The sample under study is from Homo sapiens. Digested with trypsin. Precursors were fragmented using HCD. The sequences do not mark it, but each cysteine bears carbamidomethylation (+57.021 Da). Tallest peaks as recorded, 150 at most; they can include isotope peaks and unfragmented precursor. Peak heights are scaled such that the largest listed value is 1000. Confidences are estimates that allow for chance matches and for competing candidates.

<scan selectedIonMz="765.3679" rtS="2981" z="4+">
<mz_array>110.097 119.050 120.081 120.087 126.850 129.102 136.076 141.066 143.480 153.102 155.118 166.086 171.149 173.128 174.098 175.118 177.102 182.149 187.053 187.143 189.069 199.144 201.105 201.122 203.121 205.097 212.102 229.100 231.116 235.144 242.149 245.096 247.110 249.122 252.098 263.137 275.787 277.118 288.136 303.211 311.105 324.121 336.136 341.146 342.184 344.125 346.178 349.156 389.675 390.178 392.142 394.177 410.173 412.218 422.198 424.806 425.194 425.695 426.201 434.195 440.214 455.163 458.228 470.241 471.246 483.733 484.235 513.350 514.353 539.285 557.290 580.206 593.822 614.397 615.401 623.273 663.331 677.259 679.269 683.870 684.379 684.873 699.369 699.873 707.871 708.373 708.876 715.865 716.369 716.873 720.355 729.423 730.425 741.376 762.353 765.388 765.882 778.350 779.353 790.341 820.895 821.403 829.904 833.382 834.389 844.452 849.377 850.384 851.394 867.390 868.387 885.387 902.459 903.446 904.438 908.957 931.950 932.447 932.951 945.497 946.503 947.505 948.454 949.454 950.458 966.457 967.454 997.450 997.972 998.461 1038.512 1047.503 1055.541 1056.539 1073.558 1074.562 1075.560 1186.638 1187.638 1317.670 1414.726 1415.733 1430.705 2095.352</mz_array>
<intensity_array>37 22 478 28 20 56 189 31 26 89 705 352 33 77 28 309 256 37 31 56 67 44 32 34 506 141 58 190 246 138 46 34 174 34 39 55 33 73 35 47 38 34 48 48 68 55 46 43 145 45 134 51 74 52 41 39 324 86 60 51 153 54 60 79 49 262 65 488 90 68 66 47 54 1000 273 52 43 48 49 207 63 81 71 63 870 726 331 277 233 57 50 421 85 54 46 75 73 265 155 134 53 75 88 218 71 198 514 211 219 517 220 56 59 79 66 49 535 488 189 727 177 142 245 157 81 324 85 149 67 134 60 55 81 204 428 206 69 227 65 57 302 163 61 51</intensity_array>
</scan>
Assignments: y1 175.118 | y2 303.211 | y4 513.350 | y5 614.397 | y6 729.423 | y7 844.452 | y8 945.497 | y9 1073.558 | y10 1186.638 | y10++ 593.822 | y11 1317.670 | y12 1414.726 | y12++ 707.871 | y14++ 829.904 | y15++ 903.446 | y16++ 931.950 | b2 247.110 | b3 410.173 | b8 867.390 | b9 966.457 | y9-H2O 1055.541 | y14-H2O++ 820.895 | b2-H2O 229.100 | b3-CH4SO 346.178 | b8-H2O 849.377 | b9-CH4SO 902.459 | b9-H2O 948.454 | int VV-CO 171.149 | int GF-CO 177.102 | int MG 189.069 | int VV 199.144 | int VM-CO 203.121 | int GF 205.097 | int VM 231.116 | int YV-CO 235.144 | int LQ 242.149 | int FE-CO 249.122 | int YV 263.137 | int FE 277.118 | int VMG 288.136 | int M[+15.9949]Y 311.105 | int MGF 336.136 | int PML 342.184 | int DPM 344.125 | int FED 392.142 | int PMLQ 470.241 | immonium F 120.081 | immonium Y 136.076 | int PMLQ 13C 471.246 | y4 13C 514.353 | y5 13C 615.401 | y12++ 13C 708.373 | y12++ 13C2 708.876 | y6 13C 730.425 | y14-H2O++ 13C 821.403 | b8-H2O 13C 850.384 | b8-H2O 13C2 851.394 | b8 13C 868.387 | y16++ 13C 932.447 | y16++ 13C2 932.951 | y8 13C 946.503 | y8 13C2 947.505 | b9-H2O 13C 949.454 | b9-H2O 13C2 950.458 | b9 13C 967.454 | y9 13C 1074.562 | y9 13C2 1075.560 | y10 13C 1187.638 | y12 13C 1415.733
Sequence: VM[+15.9949]YVEGTAVVMGFEDPMLQTDDTPIKR
P(correct): 0.99
PTMs: oxidation on M2 | Monoisotopic mass: 3057.4497 Da | Precursor mass error: -2.4 ppm | Backbone bonds with an ion: 18 of 26 | Taxon: Homo sapiens | Residues whose order the peaks leave open: V1-M2, V4-A8, V10-M11, E14-D15, P24-I25